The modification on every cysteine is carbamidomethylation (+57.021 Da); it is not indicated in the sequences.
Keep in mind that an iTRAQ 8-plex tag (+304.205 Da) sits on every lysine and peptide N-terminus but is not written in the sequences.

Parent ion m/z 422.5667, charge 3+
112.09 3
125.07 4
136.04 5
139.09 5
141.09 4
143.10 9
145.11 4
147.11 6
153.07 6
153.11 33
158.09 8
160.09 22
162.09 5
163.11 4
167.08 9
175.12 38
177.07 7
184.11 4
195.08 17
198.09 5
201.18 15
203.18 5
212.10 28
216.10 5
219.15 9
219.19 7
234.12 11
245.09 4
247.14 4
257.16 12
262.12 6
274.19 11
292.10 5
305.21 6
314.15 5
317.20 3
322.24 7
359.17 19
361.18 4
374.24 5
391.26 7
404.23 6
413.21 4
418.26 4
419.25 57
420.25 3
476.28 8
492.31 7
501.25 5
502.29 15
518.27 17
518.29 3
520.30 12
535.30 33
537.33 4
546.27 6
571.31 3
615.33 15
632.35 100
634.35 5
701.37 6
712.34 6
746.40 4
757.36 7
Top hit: NTNPNFVR, probability 99%
Formula: C48[13C]7H88N17[15N]O16 | Theoretical neutral mass: 1264.6831 Da | Error: -3.8 ppm | Explained intensity: 60% | Bond coverage: 6 of 7 | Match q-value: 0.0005 | Neutral mass: 1264.678 Da | Order taken from the database: N5-F6
Fragment ions:
112.09 3 ?
125.07 4 ?
136.04 5 ?
139.09 5 ?
141.09 4 ?
143.10 9 ?
145.11 4 ?
147.11 6 ?
153.07 6 ?
153.11 33 ?
158.09 8 y1-NH3
160.09 22 ?
162.09 5 ?
163.11 4 ?
167.08 9 ?
175.12 38 y1
177.07 7 ?
184.11 4 ?
195.08 17 ?
198.09 5 int(TN-H2O)
201.18 15 ?
203.18 5 ?
212.10 28 int(NP)
216.10 5 int(TN)
219.15 9 ?
219.19 7 ?
234.12 11 int(NF-CO)
245.09 4 ?
247.14 4 ?
257.16 12 y2-NH3
262.12 6 int(NF)
274.19 11 y2
292.10 5 ?
305.21 6 intact tag
314.15 5 ?
317.20 3 ?
322.24 7 ?
359.17 19 int(PNF)
361.18 4 ?
374.24 5 ?
391.26 7 a1
404.23 6 y3-NH3
413.21 4 ?
418.26 4 ?
419.25 57 b1
420.25 3 ?
476.28 8 ?
492.31 7 a2
501.25 5 ?
502.29 15 b2-H2O
518.27 17 y4-NH3
518.29 3 ?
520.30 12 b2
535.30 33 y4
537.33 4 ?
546.27 6 ?
571.31 3 ?
615.33 15 y5-NH3
632.35 100 y5
634.35 5 b3
701.37 6 ?
712.34 6 ?
746.40 4 y6
757.36 7 ?

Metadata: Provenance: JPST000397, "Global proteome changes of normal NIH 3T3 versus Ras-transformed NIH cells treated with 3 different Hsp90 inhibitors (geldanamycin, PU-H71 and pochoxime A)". Derived from Mus musculus. Sample details: material: cultured fibroblast cells; time: 24 h treatment; medium: DMEM with 10% fetal bovine serum; mixed in run: normal NIH-3T3 and Ras-transformed NIH-3T3 cells treated with vehicle (DMSO), geldanamycin, PU-H71 or pochoxime A. Proteolysis was carried out with trypsin. The peptides were measured on TripleTOF 5600.